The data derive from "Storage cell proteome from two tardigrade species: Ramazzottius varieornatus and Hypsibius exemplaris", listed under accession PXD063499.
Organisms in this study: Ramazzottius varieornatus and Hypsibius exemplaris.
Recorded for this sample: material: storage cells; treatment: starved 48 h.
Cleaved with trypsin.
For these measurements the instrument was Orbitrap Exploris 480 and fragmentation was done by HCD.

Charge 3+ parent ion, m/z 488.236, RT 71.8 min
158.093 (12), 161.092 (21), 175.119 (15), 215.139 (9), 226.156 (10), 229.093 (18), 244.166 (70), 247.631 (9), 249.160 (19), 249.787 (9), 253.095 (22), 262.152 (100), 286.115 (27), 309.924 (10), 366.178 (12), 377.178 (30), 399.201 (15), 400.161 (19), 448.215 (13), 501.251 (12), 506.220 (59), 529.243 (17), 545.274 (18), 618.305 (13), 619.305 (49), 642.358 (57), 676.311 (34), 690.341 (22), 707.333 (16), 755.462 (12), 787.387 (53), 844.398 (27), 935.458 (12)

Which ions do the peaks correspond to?
158.09 y1-17
175.12 y1
249.16 a2
253.10 int DH
262.15 y2
366.18 int LDH
377.18 y3
400.16 int DHF
506.22 y4
529.24 b4
619.31 y5
676.31 b5
690.34 y6
787.39 y7
844.40 b7

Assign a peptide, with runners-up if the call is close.
YLDHFPALEDSR (confidence 0.99)

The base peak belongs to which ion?
m/z 262.152: y2, the last 2 residues (SR), charge 1+.

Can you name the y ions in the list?
y1, y2, y3, y4, y5, y6 and y7.

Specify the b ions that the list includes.
b4, b5 and b7.

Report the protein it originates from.
Uncharacterized protein (RvY_05197-1, A0A1D1UU95, Ramazzottius varieornatus), residues 234 to 245.